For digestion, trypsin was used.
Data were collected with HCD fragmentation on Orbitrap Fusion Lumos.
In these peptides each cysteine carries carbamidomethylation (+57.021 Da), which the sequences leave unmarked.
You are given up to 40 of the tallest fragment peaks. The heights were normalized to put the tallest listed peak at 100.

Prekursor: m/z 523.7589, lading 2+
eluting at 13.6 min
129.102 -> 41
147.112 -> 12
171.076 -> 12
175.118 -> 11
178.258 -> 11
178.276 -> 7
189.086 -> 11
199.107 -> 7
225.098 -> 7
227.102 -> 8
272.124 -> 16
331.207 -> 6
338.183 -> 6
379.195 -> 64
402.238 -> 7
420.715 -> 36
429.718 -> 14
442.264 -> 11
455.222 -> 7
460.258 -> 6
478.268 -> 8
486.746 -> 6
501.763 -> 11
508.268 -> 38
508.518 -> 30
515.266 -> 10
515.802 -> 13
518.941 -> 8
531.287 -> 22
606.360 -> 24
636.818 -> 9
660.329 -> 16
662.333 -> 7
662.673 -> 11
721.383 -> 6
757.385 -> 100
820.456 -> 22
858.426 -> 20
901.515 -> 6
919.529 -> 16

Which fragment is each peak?
171.076 b2-18
175.118 y1
189.086 b2
199.107 TP internal
227.102 PE internal
272.124 b3-18
331.207 y3
379.195 y7^2
420.715 y8-18^2
429.718 y8^2
531.287 y5
660.329 y6
757.385 y7
858.426 y8

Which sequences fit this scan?
TSTPEEAGVR
Assignment confidence: 0.99

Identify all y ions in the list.
y1, y3, y5, y6, y7 and y8.